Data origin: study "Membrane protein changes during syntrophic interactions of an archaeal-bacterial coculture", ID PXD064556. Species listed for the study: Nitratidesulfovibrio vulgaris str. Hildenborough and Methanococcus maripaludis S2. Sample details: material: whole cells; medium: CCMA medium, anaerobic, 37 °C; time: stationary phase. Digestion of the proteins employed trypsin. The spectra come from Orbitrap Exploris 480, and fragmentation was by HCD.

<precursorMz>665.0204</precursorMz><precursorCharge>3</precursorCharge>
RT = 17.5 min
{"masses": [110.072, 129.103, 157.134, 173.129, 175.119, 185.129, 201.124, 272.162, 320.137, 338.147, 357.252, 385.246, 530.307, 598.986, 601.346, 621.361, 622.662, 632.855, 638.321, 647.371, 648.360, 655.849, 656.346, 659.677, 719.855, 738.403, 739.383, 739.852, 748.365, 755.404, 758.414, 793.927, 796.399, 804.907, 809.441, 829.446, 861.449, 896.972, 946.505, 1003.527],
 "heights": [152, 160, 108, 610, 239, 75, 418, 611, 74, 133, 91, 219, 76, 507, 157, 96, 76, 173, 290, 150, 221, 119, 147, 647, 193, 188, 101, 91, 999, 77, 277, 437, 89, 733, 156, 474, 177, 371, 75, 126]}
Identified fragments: 175.119 y1, 530.307 y4, 601.346 y5, 738.403 y6, 809.441 y7, 946.505 y8, 1003.527 y9, 638.321 y12 2+, 719.855 y13 2+, 748.365 y14 2+, 804.907 y15 2+, 861.449 y16 2+, 896.972 y17 2+, 201.124 b2, 272.162 b3, 385.246 b4, 796.399 b16 2+, 739.852 y14-NH3 2+, 173.129 a2, 357.252 a4, 157.134 AI-CO internal, 185.129 AI internal, 110.072 imm. H
Candidate peptides: {"TVAIIGYGSQGHAHAQNLR": "very strong"}
Chemical formula: C86H137N29O26; Precursor error: +5.2 ppm; Bonds covered: 14 of 18; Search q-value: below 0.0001; Protein's organism: Nitratidesulfovibrio vulgaris